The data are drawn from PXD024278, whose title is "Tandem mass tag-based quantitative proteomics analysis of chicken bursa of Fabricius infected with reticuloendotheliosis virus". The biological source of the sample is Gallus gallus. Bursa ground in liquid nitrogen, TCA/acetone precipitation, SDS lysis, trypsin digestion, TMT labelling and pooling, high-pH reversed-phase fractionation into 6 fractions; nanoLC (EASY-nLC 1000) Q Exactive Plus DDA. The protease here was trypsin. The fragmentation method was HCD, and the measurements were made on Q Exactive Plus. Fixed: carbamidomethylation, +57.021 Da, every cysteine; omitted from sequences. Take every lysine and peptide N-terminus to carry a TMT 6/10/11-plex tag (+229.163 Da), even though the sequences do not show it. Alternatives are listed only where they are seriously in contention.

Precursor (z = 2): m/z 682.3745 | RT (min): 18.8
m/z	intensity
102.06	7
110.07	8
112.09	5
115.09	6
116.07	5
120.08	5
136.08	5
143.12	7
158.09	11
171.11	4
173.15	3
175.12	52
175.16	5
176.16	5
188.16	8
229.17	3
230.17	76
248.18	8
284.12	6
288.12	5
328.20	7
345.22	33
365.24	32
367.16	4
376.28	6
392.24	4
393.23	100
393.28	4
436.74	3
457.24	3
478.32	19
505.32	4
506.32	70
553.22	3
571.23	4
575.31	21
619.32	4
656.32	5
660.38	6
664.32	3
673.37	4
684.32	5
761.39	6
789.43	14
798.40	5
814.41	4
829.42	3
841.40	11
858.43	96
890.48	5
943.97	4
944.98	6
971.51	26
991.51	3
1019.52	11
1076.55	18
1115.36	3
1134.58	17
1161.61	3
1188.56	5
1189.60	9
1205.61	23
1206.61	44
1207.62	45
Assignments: 102.06 (immonium E), 112.09 (immonium R-NH3), 136.08 (immonium Y), 143.12 (GI-CO internal), 158.09 (y1-NH3), 171.11 (GI internal), 175.12 (y1), 230.17 (intact tag), 284.12 (PGE internal), 288.12 (GET internal), 328.20 (y3-NH3), 345.22 (y3), 365.24 (a1), 393.23 (b1), 457.24 (y4-NH3), 478.32 (a2), 506.32 (b2), 571.23 (PGETEG internal), 575.31 (y5), 673.37 (prec-H2O²⁺), 789.43 (b5), 841.40 (y8-NH3), 858.43 (y8), 890.48 (b6), 971.51 (y9), 1019.52 (b7), 1076.55 (b8)
Candidate peptides:
  YIPGETEGIR (confidence 99%)
Matched intensity: 69%
Taxon: Gallus gallus
Measured neutral mass: 1362.734 Da
Termini: one end was not made by the enzyme
Order not shown by the fragments: P3-E5